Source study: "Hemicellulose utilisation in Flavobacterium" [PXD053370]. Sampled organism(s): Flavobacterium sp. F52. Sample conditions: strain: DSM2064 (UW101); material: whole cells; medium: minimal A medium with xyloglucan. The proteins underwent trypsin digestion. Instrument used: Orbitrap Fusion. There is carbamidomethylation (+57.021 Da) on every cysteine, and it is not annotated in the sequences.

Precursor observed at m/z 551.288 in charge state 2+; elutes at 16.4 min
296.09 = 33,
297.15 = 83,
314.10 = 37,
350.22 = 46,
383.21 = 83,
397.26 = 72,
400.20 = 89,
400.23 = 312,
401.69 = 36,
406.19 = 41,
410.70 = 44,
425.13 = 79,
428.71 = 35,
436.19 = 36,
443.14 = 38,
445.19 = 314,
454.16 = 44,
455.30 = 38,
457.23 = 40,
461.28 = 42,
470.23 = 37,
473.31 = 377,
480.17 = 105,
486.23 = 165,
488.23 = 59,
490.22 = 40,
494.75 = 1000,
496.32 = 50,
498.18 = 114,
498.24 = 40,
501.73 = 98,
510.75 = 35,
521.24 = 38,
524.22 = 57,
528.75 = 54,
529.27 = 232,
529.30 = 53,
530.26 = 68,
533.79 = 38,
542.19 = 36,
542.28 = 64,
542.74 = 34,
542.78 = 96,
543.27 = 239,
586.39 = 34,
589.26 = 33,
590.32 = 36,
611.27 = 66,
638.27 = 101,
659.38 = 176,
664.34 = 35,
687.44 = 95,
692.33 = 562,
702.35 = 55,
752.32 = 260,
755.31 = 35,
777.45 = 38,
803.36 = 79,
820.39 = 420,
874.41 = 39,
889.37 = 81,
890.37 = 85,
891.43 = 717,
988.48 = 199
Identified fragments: 400.23 y3 +PQR; 529.27 y4 +E; 692.33 y5 +Y; 820.39 y6 +Q; 410.70 y6^2; 891.43 y7 +A; 988.48 y8 +P; 494.75 y8^2; 702.35 b6; 383.21 y3-17; 803.36 y6-17; 401.69 y6-18^2; 874.41 y7-17; 486.23 y8-17^2; 542.28 precursor-18^2; 297.15 int(PAQ); 589.26 int(PAQYE)
Interpretation: LPAQYEPQR (firm)
Matched intensity: 53%
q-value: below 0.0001